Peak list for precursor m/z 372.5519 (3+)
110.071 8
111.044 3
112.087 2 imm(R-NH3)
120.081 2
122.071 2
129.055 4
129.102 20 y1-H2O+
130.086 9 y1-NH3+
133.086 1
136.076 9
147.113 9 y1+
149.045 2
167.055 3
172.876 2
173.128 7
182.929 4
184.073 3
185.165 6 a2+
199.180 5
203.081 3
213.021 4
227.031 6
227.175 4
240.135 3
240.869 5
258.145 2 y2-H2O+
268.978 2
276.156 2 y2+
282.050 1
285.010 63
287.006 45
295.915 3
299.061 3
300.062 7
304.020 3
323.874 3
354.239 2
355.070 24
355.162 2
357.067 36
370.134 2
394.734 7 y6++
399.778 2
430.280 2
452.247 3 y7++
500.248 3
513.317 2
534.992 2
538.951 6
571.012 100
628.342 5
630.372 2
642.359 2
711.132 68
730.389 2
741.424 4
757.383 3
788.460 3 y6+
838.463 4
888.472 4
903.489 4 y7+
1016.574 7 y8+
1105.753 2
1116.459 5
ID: VIDDRLKEK (probable, 90%)
Chemical formula: C48H86N14O16 | Calculated mass: 1114.6346 Da | Precursor mass error: -0.7 ppm | Matched intensity: 13% | Protein: V-type proton ATPase subunit d 1 (ATP6V0D1, P61421) | Protein's organism: Homo sapiens | Observed mass: 1114.634 Da

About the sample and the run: The sample material stems from Homo sapiens. Proteogenomic study of the MHC class I immunopeptidome of primary non-small cell lung cancer tumors, using sample-specific RNA-seq databases to identify MHC I-associated peptides and classify them as mutated or unmutated tumor antigens. All runs are tumor samples from individual patients, some injected twice, with no treatment or control groups. Sample conditions: material: lung tumor tissue; clinical group: non-small cell lung carcinoma; extract: MHC class I immunoprecipitation (W6/32), eluted peptides. Take into account that no protease digestion was applied to these peptides. The data come from orbitrap.